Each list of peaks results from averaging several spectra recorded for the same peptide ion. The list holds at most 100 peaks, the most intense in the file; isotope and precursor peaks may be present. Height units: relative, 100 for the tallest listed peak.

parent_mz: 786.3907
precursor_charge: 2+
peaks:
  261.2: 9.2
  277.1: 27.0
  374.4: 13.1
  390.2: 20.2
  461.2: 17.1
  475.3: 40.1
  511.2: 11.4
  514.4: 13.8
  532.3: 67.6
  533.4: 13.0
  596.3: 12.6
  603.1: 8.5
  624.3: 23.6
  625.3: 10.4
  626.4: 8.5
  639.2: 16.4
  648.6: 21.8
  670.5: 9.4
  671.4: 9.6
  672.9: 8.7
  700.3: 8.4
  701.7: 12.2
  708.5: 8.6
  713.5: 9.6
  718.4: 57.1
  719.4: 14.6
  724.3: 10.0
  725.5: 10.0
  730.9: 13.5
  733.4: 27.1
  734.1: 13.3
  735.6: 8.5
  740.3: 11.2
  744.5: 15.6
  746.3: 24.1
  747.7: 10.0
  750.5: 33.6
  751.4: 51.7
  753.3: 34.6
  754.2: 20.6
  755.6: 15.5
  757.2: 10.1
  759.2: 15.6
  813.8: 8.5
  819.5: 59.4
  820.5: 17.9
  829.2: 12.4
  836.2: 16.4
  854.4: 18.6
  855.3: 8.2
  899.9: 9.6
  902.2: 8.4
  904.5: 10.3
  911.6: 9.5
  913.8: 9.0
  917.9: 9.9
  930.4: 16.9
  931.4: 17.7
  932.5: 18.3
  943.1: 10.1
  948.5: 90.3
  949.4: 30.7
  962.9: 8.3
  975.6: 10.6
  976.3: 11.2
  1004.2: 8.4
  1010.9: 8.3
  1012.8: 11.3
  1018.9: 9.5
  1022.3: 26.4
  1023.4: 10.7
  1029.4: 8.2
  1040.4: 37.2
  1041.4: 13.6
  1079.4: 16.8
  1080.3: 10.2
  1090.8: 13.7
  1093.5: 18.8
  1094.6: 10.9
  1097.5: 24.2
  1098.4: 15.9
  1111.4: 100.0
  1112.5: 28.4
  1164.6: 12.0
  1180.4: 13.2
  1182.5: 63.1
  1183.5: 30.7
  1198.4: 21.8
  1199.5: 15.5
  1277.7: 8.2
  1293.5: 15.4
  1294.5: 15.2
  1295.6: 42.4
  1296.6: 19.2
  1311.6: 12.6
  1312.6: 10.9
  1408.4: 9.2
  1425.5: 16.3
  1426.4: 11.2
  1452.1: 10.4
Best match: FEIAYETWGTLNK
Confidence: 99%
Modifications: none | Formula: C74H106N16O22 | Calculated monoisotopic mass: 1570.7668 Da | Order not fixed by the main ion series: F1-E2, T10-L11, N12-K13
Peak labels: 1111.4: y9+ | 948.5: y8+ | 532.3: y5+ | 1182.5: y10+ | 819.5: y7+ | 718.4: y6+ | 1295.6: y11+ | 475.3: y4+ | 1040.4: b8+ | 753.3: b6+ | 949.4: y8+ iso1 | 1183.5: y10+ iso1 | 1112.5: y9+ iso1 | 277.1: b2+ | 1097.5: b9+ | 624.3: b5+ | 754.2: b6+ iso1 | 390.2: b3+ | 1296.6: y11+ iso1 | 1093.5: y9-H2O+ | 854.4: b7+ | 820.5: y7+ iso1 | 931.4: y8-NH3+ | 461.2: b4+ | 1079.4: b9-H2O+ | 1098.4: b9+ iso1 | 719.4: y6+ iso1 | 1041.4: b8+ iso1 | 533.4: y5+ iso1 | 1311.6: b11+ | 596.3: a5+ | 1164.6: y10-H2O+ | 1312.6: b11+ iso1 | 1094.6: y9-H2O+ iso1 | 625.3: b5+ iso1 | 1080.3: b9-H2O+ iso1 | 261.2: y2+ | 855.3: b7+ iso1

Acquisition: Source organism: Schizosaccharomyces pombe. The fragmentation method was CID. Low-resolution MS/MS; allow 0.5 m/z on fragment masses.